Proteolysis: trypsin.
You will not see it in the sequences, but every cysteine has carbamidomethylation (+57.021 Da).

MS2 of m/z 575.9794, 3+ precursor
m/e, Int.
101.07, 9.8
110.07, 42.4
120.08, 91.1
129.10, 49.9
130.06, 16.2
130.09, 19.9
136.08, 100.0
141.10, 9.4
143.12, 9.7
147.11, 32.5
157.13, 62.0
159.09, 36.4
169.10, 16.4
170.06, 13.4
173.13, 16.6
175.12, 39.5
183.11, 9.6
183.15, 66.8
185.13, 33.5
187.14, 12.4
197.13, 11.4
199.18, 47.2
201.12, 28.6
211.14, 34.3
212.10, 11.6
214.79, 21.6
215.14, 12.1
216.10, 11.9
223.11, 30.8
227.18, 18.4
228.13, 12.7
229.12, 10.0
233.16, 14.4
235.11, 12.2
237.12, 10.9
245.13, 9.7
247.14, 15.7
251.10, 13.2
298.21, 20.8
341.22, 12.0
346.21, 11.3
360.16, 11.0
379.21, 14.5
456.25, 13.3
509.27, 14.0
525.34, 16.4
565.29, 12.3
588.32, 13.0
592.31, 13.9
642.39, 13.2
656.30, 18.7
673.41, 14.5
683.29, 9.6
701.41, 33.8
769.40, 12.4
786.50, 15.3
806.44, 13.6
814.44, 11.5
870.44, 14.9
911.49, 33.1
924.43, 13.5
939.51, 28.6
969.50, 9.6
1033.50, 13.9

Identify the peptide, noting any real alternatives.
AIILNPAYTLM(+15.99)FQSK (99%)

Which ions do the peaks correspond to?
y1 (147.11), y4 (509.27), y5 (656.30), y6 (769.40), y7 (870.44), y8 (1033.50), b2 (185.13), b3 (298.21), b5 (525.34), y1-H2O (129.10), y1-NH3 (130.09), y5-CH4SO (592.31), y7-CH4SO (806.44), y8-CH4SO (969.50), a2 (157.13), int ILN (341.22), immonium Q (101.07), immonium F (120.08), immonium Y (136.08)

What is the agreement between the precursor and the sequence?
Calculated m/z: 575.9797; error: -0.4 ppm.